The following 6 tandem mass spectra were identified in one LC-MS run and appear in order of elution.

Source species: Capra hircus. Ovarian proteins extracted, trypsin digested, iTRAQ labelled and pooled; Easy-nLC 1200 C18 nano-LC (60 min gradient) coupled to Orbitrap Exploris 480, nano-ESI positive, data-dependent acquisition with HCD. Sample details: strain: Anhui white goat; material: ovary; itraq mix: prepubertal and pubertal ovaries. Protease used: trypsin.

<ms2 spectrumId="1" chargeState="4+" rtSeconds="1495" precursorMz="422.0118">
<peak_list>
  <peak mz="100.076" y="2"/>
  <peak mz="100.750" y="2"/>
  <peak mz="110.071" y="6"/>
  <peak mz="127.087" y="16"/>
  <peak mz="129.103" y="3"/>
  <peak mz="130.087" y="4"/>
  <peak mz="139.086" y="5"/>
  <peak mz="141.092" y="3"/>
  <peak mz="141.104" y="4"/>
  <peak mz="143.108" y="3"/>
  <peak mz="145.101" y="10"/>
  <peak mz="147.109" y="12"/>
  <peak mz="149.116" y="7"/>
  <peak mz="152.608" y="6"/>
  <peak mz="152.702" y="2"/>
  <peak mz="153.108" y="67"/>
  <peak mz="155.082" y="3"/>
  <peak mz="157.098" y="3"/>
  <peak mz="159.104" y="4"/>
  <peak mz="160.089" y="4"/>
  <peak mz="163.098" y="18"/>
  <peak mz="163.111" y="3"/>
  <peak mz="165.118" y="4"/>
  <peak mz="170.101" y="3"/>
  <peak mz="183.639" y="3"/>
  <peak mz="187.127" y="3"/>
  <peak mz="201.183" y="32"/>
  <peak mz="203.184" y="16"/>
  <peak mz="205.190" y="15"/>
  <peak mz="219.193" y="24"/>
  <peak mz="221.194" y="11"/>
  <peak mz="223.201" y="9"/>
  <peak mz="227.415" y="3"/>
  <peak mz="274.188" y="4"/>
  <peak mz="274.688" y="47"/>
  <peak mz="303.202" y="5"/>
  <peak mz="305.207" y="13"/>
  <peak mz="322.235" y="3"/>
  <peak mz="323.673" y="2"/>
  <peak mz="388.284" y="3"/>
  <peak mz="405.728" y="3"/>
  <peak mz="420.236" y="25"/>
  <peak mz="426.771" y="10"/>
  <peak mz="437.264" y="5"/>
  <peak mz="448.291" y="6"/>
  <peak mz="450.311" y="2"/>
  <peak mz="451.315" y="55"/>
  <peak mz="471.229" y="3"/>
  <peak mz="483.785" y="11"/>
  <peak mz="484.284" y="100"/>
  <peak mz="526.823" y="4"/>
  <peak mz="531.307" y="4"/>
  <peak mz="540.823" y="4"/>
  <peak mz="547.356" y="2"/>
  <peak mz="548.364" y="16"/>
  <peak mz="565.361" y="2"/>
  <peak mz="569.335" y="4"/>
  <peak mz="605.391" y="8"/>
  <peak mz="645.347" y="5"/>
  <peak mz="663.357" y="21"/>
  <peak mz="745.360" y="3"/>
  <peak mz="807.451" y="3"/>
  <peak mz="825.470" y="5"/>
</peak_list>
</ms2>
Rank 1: [+304.2054]-DK[+304.2054]DLGPK[+304.2054] (prob. 99%)
Precursor mass error: -6.3 ppm
Observed mass: 1684.018 Da
Residues whose order the peaks leave open: none
Fragment matches: 451.32 (y1+); 548.36 (y2+); 274.69 (y2++); 605.39 (y3+); 303.20 (y3++); 420.24 (b1+); 426.77 (b2++); 484.28 (b3++); 540.82 (b4++); 569.34 (b5++)

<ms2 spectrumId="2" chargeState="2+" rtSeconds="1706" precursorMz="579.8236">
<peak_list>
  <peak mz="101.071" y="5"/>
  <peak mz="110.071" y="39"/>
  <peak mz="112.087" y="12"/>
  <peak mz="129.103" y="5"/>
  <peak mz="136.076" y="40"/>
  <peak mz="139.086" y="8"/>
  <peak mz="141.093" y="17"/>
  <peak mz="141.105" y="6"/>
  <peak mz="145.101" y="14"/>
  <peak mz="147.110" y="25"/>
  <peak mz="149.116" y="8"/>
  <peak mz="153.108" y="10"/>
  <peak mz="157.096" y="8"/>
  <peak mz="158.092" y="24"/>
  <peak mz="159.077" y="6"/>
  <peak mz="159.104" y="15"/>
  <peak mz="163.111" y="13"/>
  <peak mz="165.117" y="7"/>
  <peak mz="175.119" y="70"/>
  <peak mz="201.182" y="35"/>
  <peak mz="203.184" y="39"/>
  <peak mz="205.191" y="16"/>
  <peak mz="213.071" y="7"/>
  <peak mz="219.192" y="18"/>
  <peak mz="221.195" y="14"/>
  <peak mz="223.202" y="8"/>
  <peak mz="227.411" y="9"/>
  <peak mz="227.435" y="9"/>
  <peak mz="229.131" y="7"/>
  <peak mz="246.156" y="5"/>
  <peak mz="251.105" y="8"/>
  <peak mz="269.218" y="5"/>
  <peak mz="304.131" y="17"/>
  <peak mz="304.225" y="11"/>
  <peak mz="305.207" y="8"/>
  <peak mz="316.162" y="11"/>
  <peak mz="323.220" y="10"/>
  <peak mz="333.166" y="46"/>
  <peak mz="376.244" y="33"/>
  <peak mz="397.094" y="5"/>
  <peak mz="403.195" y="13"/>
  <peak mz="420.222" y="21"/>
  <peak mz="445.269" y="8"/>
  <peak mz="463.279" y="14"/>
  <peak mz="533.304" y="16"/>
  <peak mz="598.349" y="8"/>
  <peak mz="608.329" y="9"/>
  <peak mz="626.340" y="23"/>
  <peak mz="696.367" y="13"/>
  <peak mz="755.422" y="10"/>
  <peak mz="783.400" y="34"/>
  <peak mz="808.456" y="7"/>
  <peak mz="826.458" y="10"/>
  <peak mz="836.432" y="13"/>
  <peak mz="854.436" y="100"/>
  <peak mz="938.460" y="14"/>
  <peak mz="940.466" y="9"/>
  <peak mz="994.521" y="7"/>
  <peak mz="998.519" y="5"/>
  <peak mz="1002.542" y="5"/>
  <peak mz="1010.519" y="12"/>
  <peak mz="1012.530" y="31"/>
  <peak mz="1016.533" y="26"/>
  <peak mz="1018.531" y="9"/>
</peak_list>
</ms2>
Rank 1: [+304.2054]-ASYISSAR (prob. 99%)
Precursor mass error: -1.8 ppm
Observed mass: 1157.633 Da
Residues whose order the peaks leave open: none
Fragment matches: 175.12 (y1+); 246.16 (y2+); 420.22 (y4+); 533.30 (y5+); 696.37 (y6+); 783.40 (y7+); 376.24 (b1+); 463.28 (b2+); 626.34 (b3+); 826.46 (b5+); 158.09 (y1-NH3+); 229.13 (y2-NH3+); 316.16 (y3-NH3+); 403.20 (y4-NH3+); 445.27 (b2-H2O+); 608.33 (b3-H2O+); 808.46 (b5-H2O+); 598.35 (a3+); 112.09 (immonium R-NH3); 136.08 (immonium Y)

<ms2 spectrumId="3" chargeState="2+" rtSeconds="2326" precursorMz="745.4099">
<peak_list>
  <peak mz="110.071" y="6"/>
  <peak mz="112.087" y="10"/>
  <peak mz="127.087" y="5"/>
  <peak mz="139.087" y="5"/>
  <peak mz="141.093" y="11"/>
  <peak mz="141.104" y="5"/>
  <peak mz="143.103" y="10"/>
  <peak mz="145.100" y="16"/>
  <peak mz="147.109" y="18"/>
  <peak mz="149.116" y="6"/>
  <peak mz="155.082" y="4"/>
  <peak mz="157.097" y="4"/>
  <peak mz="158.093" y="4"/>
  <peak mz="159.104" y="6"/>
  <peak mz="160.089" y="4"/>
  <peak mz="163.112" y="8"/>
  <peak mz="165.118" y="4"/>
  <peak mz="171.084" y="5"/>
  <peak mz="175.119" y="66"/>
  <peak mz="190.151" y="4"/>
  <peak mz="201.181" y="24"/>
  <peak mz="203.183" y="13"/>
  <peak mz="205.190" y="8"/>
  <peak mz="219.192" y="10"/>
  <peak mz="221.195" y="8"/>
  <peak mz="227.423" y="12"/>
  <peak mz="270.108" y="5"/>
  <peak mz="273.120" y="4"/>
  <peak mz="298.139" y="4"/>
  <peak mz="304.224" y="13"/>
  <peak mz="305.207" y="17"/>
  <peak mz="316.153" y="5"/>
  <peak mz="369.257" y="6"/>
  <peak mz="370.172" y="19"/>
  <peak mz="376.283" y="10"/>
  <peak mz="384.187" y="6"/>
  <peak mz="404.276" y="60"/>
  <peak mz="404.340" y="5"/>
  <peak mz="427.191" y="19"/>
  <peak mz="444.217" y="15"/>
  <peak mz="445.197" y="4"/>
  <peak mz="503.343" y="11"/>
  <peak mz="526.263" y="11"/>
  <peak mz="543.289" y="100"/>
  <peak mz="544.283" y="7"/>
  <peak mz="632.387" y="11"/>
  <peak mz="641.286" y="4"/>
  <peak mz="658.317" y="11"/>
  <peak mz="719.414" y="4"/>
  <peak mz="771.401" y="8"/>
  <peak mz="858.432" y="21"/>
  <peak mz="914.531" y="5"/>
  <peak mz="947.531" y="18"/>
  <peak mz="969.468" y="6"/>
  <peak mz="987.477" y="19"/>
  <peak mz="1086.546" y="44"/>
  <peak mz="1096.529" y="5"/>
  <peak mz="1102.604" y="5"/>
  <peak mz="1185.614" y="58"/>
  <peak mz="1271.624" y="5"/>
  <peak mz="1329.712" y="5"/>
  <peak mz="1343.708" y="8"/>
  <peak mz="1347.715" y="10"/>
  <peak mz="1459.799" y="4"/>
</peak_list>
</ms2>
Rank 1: [+304.2054]-VVESLDVGPDR (prob. 99%)
Precursor mass error: -2.6 ppm
Observed mass: 1488.805 Da
Residues whose order the peaks leave open: G8-D10
Fragment matches: 175.12 (y1+); 444.22 (y4+); 543.29 (y5+); 658.32 (y6+); 771.40 (y7+); 858.43 (y8+); 987.48 (y9+); 1086.55 (y10+); 404.28 (b1+); 503.34 (b2+); 632.39 (b3+); 719.41 (b4+); 947.53 (b6+); 158.09 (y1-NH3+); 273.12 (y2-NH3+); 370.17 (y3-NH3+); 427.19 (y4-NH3+); 526.26 (y5-NH3+); 641.29 (y6-NH3+); 969.47 (y9-H2O+); 376.28 (a1+); 127.09 (int(GP-CO)); 155.08 (int(GP)); 157.10 (int(VG)); 270.11 (int(GPD)); 298.14 (int(VES-H2O)); 316.15 (int(VES)); 112.09 (immonium R-NH3)

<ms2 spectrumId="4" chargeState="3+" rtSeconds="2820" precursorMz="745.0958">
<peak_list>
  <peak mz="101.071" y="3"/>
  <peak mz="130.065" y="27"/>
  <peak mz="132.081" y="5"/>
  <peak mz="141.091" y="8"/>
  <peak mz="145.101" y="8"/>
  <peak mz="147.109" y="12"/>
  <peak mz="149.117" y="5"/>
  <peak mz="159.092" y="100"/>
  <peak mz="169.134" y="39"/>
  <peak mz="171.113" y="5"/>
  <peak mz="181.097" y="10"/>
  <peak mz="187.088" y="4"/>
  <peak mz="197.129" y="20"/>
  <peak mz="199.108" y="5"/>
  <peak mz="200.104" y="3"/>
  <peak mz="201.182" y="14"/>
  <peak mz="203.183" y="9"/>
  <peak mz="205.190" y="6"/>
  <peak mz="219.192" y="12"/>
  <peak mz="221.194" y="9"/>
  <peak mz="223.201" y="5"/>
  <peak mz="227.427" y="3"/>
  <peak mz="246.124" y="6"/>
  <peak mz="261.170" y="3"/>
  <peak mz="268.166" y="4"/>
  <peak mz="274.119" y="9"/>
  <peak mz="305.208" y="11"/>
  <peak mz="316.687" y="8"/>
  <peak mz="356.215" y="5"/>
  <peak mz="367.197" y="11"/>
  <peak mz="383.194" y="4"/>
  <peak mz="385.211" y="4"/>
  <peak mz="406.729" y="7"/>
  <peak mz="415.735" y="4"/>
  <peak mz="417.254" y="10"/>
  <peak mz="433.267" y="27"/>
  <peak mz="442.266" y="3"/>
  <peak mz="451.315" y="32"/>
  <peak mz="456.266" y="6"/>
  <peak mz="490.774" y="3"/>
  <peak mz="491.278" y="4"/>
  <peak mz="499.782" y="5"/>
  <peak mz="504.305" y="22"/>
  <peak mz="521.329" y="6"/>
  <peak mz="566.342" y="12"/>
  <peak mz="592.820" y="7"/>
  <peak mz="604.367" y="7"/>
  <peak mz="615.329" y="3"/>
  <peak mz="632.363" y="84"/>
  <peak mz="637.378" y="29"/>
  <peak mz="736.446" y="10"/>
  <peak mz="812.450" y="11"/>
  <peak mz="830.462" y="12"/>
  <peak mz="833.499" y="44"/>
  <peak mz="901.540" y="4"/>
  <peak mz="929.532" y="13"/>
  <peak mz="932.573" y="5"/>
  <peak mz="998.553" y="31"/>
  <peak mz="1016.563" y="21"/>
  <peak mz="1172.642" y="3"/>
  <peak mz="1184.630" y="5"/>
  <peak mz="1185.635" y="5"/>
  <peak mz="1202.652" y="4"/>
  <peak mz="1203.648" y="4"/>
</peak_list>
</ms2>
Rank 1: [+304.2054]-QAQPTVSWVVPVADK[+304.2054] (prob. 99%)
Precursor mass error: -3.2 ppm
Observed mass: 2232.266 Da
Residues whose order the peaks leave open: P4-T5
Fragment matches: 451.32 (y1+); 566.34 (y2+); 637.38 (y3+); 736.45 (y4+); 833.50 (y5+); 417.25 (y5++); 932.57 (y6+); 433.27 (b1+); 504.31 (b2+); 632.36 (b3+); 830.46 (b5+); 929.53 (b6+); 1016.56 (b7+); 1202.65 (b8+); 812.45 (b5-H2O+); 998.55 (b7-H2O+); 1184.63 (b8-H2O+); 604.37 (a3+); 901.54 (a6+); 169.13 (int(VP-CO)); 171.11 (int(VA)); 181.10 (int(PT-H2O)); 197.13 (int(VP)); 199.11 (int(PT)); 200.10 (int(AQ)); 246.12 (int(SW-CO)); 268.17 (int(PVA)); 274.12 (int(SW)); 101.07 (immonium Q); 159.09 (immonium W); 305.21 (whole tag); 1185.64 (b8-H2O+ iso1); 1203.65 (b8+ iso1)

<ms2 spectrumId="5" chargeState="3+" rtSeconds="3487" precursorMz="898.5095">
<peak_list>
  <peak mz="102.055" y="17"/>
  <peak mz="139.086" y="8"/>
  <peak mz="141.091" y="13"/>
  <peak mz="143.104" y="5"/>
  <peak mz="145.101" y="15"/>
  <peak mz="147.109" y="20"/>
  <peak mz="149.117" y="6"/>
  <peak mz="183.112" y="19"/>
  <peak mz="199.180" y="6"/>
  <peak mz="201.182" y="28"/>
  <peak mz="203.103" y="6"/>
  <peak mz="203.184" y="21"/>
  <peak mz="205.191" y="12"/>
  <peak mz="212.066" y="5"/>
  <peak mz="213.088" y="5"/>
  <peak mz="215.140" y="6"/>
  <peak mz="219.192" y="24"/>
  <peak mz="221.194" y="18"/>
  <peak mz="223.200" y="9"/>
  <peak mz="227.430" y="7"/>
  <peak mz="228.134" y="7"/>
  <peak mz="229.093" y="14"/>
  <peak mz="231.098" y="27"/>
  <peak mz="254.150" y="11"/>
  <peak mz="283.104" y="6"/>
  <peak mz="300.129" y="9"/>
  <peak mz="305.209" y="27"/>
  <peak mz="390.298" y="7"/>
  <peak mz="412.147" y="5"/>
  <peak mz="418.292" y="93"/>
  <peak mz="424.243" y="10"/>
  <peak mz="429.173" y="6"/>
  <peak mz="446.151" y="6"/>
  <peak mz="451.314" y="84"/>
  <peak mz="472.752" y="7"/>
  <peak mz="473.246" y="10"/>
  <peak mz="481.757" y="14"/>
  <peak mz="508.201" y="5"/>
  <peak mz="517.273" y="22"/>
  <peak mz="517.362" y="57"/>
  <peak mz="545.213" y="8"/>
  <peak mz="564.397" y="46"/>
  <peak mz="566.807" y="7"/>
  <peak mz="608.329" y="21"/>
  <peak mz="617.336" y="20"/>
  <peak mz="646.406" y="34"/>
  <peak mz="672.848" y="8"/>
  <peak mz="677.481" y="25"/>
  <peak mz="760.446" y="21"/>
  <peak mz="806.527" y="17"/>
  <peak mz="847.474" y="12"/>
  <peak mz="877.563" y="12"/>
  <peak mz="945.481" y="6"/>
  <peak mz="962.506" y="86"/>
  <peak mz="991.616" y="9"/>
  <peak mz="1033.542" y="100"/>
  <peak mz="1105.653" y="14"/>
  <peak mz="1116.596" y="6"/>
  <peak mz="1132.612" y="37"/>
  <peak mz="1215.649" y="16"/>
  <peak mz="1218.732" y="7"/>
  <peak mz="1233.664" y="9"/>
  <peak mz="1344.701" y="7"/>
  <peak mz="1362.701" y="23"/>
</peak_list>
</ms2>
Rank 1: [+304.2054]-IVENSDAVTEILNNAELLK[+304.2054] (prob. 99%)
Precursor mass error: -1.5 ppm
Observed mass: 2692.507 Da
Residues whose order the peaks leave open: none
Fragment matches: 451.31 (y1+); 564.40 (y2+); 677.48 (y3+); 806.53 (y4+); 877.56 (y5+); 991.62 (y6+); 1105.65 (y7+); 1218.73 (y8+); 418.29 (b1+); 517.36 (b2+); 646.41 (b3+); 760.45 (b4+); 847.47 (b5+); 962.51 (b6+); 1033.54 (b7+); 1132.61 (b8+); 1233.66 (b9+); 1362.70 (b10+); 945.48 (b6-NH3+); 1215.65 (b9-H2O+); 1344.70 (b10-H2O+); 390.30 (a1+); 203.10 (int(TE-CO)); 213.09 (int(TE-H2O)); 228.13 (int(LN)); 229.09 (int(NN)); 231.10 (int(TE)); 300.13 (int(NNA)); 429.17 (int(NNAE)); 446.15 (int(ENSD)); 102.06 (immonium E)

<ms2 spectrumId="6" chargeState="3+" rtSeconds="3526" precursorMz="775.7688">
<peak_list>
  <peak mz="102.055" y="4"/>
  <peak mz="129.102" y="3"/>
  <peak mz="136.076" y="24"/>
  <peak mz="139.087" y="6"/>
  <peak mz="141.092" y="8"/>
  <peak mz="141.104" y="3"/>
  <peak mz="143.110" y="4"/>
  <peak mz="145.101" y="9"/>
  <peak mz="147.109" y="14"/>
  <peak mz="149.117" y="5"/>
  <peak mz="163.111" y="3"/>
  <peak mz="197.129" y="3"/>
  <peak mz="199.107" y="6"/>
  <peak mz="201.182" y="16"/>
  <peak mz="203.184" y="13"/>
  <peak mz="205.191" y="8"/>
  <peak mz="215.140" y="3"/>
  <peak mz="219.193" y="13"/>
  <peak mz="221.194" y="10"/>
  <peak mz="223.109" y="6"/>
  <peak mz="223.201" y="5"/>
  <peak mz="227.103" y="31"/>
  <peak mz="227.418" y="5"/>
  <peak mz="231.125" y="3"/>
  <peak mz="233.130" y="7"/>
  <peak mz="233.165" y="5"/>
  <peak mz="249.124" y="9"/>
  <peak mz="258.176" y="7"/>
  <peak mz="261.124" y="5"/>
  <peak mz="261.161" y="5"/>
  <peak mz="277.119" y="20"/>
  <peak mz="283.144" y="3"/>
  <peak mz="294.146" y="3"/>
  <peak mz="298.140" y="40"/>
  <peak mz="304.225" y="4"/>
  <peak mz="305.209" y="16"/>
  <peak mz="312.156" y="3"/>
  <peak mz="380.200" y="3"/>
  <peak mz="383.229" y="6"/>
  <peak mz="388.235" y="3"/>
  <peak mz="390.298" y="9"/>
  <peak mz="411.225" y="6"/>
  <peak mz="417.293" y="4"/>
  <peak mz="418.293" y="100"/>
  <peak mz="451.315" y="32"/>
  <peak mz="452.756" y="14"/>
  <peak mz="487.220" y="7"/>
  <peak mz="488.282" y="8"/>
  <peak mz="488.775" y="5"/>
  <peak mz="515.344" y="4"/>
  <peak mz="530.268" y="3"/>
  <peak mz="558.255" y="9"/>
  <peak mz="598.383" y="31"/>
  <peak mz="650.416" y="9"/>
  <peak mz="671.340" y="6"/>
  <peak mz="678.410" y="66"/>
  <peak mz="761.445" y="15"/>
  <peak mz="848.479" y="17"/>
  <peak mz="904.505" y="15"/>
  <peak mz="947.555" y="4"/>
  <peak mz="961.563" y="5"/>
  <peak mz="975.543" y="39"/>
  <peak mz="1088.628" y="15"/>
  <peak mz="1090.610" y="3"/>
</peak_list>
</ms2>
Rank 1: [+304.2054]-LPYPEAIFEISYFK[+304.2054] (prob. 99%)
Precursor mass error: -3.1 ppm
Observed mass: 2324.285 Da
Residues whose order the peaks leave open: P4-E5
Fragment matches: 451.32 (y1+); 598.38 (y2+); 761.45 (y3+); 848.48 (y4+); 961.56 (y5+); 1090.61 (y6+); 418.29 (b1+); 515.34 (b2+); 678.41 (b3+); 904.51 (b5+); 975.54 (b6+); 1088.63 (b7+); 390.30 (a1+); 650.42 (a3+); 199.11 (int(PE-CO)); 227.10 (int(PE)); 233.17 (int(IF-CO)); 249.12 (int(FE-CO)); 261.12 (int(PY)); 261.16 (int(IF)); 277.12 (int(FE)); 298.14 (int(PEA)); 411.23 (int(PEAI)); 487.22 (int(PYPE)); 558.26 (int(PYPEA)); 671.34 (int(PYPEAI)); 102.06 (immonium E); 136.08 (immonium Y); 305.21 (whole tag)